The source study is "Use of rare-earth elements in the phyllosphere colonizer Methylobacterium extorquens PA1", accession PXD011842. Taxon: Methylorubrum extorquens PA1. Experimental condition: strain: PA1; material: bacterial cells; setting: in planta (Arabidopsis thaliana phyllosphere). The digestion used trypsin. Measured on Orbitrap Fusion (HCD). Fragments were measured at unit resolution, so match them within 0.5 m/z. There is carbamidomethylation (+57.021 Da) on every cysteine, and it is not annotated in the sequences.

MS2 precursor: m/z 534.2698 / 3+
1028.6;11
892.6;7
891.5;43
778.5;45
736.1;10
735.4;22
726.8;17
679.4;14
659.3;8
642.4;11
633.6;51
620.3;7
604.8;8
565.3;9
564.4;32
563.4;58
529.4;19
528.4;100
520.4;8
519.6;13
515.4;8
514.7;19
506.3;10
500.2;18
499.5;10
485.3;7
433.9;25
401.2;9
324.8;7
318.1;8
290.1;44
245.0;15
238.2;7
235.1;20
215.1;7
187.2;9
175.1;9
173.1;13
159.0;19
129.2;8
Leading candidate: MWGTPHLVDFIER
Certainty: 99%
Mods: none
Calculated monoisotopic mass: 1599.7868 Da
Bonds covered: 9 of 12
Precursor neutral mass: 1599.788 Da
Peak annotations: imm W 159.0 | y1 175.1 | a2 290.1 | b2 318.1 | y8 2+ 514.7 | b9 2+ 519.6 | p-H2O 3+ 528.4 | y9 2+ 563.4 | y4 564.4 | y4 iso1 565.3 | y10-H2O 2+ 604.8 | y11-H2O 2+ 633.6 | y11 2+ 642.4 | y5 679.4 | y12 2+ 735.4 | y6 778.5 | y7 891.5 | y7 iso1 892.6 | y8 1028.6